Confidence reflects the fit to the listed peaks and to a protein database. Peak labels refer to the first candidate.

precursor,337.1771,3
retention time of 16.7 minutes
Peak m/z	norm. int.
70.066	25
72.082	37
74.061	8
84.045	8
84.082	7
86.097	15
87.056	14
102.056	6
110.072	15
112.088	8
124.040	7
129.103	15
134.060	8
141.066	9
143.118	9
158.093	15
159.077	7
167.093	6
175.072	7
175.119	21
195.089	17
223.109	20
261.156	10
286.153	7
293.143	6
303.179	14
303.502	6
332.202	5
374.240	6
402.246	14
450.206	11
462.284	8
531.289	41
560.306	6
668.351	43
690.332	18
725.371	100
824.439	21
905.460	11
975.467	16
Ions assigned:
| m/z | ion |
|---|---|
| 175.119 | y1 +R |
| 303.179 | y2 +Q |
| 402.246 | y3 +V |
| 531.289 | y4 +E |
| 668.351 | y5 +H |
| 725.371 | y6 +G |
| 824.439 | y7 +V |
| 286.153 | y2-17 |
| 87.056 | a1 |
| 158.093 | a2 |
| 167.093 | int(GH-28) |
| 195.089 | int(GH) |
| 72.082 | immonium V |
| 84.045 | immonium E-18 |
| 102.056 | immonium E |
| 110.072 | immonium H |
| 112.088 | immonium R-17 |
Top hit: NAVGHEVQR
ID confidence: 0.99
Modified residues: none
Intensity explained: 62%
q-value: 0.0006
Source protein: Cadherin-3 (CDH3, P22223)
Precursor neutral mass: 1008.509 Da
Order not fixed by the main ion series: N1-A2

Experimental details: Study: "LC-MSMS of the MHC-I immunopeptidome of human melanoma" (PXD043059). The specimen is from Homo sapiens. The sample: extract: MHC class I immunoprecipitated peptides. Protease digestion: not performed. These spectra were measured on orbitrap.